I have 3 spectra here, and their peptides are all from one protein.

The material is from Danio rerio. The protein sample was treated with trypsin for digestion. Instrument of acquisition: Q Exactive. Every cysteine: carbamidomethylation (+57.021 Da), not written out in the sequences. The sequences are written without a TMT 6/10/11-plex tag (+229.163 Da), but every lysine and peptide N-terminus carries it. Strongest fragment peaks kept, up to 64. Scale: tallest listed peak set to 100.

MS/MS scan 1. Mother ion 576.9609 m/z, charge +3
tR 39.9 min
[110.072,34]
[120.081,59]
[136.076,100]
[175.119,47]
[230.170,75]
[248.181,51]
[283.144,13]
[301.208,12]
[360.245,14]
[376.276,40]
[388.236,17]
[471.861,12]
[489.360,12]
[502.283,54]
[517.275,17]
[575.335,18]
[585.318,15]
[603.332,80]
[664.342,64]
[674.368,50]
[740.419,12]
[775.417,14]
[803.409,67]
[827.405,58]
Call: ASNTAEVYFENVR
Certainty: 0.99
Ions assigned:
[110.072,34] (?)
[120.081,59] (Imm-F)
[136.076,100] (Imm-Y)
[175.119,47] (y1)
[230.170,75] (tag ion)
[248.181,51] (?)
[283.144,13] (?)
[301.208,12] (b1)
[360.245,14] (a2)
[376.276,40] (?)
[388.236,17] (b2)
[471.861,12] (?)
[489.360,12] (?)
[502.283,54] (b3)
[517.275,17] (y4)
[575.335,18] (a4)
[585.318,15] (b4-H2O)
[603.332,80] (b4)
[664.342,64] (y5)
[674.368,50] (b5)
[740.419,12] (?)
[775.417,14] (a6)
[803.409,67] (b6)
[827.405,58] (y6)

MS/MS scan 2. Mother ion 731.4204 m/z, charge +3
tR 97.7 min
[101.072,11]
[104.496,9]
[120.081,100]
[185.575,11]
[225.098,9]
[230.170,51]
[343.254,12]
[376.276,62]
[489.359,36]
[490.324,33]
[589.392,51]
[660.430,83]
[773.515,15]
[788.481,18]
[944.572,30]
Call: LFVALNGFQNAGNQLK
Certainty: 0.99
Ions assigned:
[101.072,11] (Imm-Q)
[104.496,9] (?)
[120.081,100] (Imm-F)
[185.575,11] (?)
[225.098,9] (?)
[230.170,51] (tag ion)
[343.254,12] (b1)
[376.276,62] (y1)
[489.359,36] (y2)
[490.324,33] (b2)
[589.392,51] (b3)
[660.430,83] (b4)
[773.515,15] (b5)
[788.481,18] (y5)
[944.572,30] (b7)

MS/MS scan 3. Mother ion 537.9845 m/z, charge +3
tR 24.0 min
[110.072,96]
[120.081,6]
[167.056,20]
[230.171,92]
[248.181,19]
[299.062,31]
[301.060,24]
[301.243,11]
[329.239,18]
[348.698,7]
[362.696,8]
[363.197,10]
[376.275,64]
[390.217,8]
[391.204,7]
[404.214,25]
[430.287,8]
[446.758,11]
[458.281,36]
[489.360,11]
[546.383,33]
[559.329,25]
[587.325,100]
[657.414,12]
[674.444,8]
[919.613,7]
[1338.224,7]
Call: VEEHTLQGLK
Certainty: 0.99
Ions assigned:
[110.072,96] (Imm-H)
[120.081,6] (?)
[167.056,20] (?)
[230.171,92] (tag ion)
[248.181,19] (?)
[299.062,31] (?)
[301.060,24] (?)
[301.243,11] (a1)
[329.239,18] (b1)
[348.698,7] (?)
[362.696,8] (b4(2+))
[363.197,10] (?)
[376.275,64] (y1)
[390.217,8] (?)
[391.204,7] (?)
[404.214,25] (b5-H2O(2+))
[430.287,8] (a2)
[446.758,11] (?)
[458.281,36] (b2)
[489.360,11] (y2)
[546.383,33] (y3)
[559.329,25] (a3)
[587.325,100] (b3)
[657.414,12] (y4-NH3)
[674.444,8] (y4)
[919.613,7] (?)
[1338.224,7] (?)

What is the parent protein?
Very long-chain specific acyl-CoA dehydrogenase, mitochondrial (acadvl, A0AB32TU96).

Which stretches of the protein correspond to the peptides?
VEEHTLQGLK (133-142), ASNTAEVYFENVR (309-321), LFVALNGFQNAGNQLK (475-490).

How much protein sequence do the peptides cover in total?
The covered part amounts to 39 of 659 residues (6%).